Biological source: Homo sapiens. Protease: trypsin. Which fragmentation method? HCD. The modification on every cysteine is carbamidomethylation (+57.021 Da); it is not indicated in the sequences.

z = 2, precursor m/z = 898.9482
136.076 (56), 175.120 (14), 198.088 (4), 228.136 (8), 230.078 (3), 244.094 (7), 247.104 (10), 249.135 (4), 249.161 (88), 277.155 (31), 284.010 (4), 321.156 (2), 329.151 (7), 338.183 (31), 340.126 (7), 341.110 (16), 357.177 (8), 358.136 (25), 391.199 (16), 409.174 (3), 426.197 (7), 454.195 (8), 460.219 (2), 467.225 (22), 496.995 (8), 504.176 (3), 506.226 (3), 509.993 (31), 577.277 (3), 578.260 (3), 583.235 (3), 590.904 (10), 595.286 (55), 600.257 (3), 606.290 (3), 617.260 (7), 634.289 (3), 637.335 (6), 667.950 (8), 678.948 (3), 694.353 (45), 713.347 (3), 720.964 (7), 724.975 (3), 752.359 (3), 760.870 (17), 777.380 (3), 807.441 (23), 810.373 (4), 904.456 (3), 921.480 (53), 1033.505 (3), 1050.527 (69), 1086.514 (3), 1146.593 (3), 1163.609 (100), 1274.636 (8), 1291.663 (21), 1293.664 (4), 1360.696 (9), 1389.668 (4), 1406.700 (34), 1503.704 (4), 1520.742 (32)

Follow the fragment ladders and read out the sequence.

Neutral mass 1795.882 Da (precursor m/z 898.9482, 2+).

From a start of water plus a proton (19.018), the y ions read from the C-terminal end:
y1 175.120: +156.102 = R
y2 338.183: +163.063 = Y
y3 467.225: +129.042 = E
y4 595.286: +128.061 = Q
y5 694.353: +99.067 = V
y6 807.441: +113.088 = L/I
y7 921.480: +114.039 = N
y8 1050.527: +129.047 = E
y9 1163.609: +113.082 = L/I
y10 1291.663: +128.054 = Q
y11 1406.700: +115.037 = perhaps D
y12 1520.742: +114.042 = N
Last y -> MH+ (whole peptide): 276.15 = a gap that could be L/I + Y

For the b series, read from the N-terminus and start from a proton (1.007):
b2 277.155: +276.148 = a gap that could be L/I + Y
b3 391.199: +114.044 = N
b4 506.226: +115.027 = perhaps D
b5 634.289: +128.063 = Q

Together the steps give <276.148>N<115.027>QLENLVQEYR, with each open stretch written as its mass. Each L may be isoleucine.

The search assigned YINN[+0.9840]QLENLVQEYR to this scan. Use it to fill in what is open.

Gap 276.148 -> YI (276.147)
Gap 115.027 -> N[+0.9840] (115.027)
The whole peptide comes to 1795.874 Da, against 1795.882 measured.

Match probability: 99%
Matched peaks: 136.076 -> Y immonium, 175.120 -> y1, 228.136 -> int IN, 230.078 -> int NN[+0.9840], 244.094 -> int N[+0.9840]Q, 249.161 -> a2, 277.155 -> b2, 321.156 -> y2-NH3, 338.183 -> y2, 357.177 -> int N[+0.9840]QL, 358.136 -> int NN[+0.9840]Q, 391.199 -> b3, 467.225 -> y3, 506.226 -> b4, 577.277 -> y4-H2O, 578.260 -> y4-NH3, 595.286 -> y4, 606.290 -> a5, 617.260 -> b5-NH3, 634.289 -> b5, 637.335 -> y10-H2O 2+, 694.353 -> y5, 752.359 -> y12-NH3 2+, 760.870 -> y12 2+, 807.441 -> y6, 904.456 -> y7-NH3, 921.480 -> y7, 1033.505 -> y8-NH3, 1050.527 -> y8, 1086.514 -> b9-NH3, 1146.593 -> y9-NH3, 1163.609 -> y9, 1274.636 -> y10-NH3, 1291.663 -> y10, 1389.668 -> y11-NH3, 1406.700 -> y11, 1503.704 -> y12-NH3, 1520.742 -> y12